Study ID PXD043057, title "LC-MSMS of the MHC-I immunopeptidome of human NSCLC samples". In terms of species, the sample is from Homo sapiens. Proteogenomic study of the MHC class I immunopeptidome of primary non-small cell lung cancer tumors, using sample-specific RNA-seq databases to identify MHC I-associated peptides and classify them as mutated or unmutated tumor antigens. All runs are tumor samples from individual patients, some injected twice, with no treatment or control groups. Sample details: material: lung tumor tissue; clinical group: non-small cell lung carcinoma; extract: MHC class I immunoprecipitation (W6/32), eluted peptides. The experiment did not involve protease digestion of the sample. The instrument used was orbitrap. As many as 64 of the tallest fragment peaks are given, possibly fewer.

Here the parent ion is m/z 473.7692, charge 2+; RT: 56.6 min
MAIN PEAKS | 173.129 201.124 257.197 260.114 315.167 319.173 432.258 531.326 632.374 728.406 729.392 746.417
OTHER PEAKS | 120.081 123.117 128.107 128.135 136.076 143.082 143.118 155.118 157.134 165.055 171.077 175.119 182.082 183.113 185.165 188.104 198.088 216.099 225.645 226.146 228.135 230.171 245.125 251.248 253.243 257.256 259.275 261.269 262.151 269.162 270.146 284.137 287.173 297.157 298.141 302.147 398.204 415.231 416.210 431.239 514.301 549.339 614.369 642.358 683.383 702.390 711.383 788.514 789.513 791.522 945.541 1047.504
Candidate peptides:
  SINTVLGSR, probability 0.99
Mods: none; Monoisotopic mass: 945.5243 Da; Bonds covered: 7 of 8; Organism: Homo sapiens; Stretches of unproven order: S1-I2
Assignments:
a2: 173.129
y1: 175.119
b2-H2O: 183.113
int(NT-CO): 188.104
int(NT-H2O): 198.088
b2: 201.124
int(NT): 216.099
int(IN): 228.135
y2-NH3: 245.125
y2: 262.151
a3: 287.173
b3-H2O: 297.157
b3-NH3: 298.141
y3-NH3: 302.147
b3: 315.167
y3: 319.173
b4-H2O: 398.204
y4-NH3: 415.231
y4: 432.258
y5-NH3: 514.301
y5: 531.326
y6-H2O: 614.369
y6: 632.374
y7-H2O: 728.406
y7-NH3: 729.392
y7: 746.417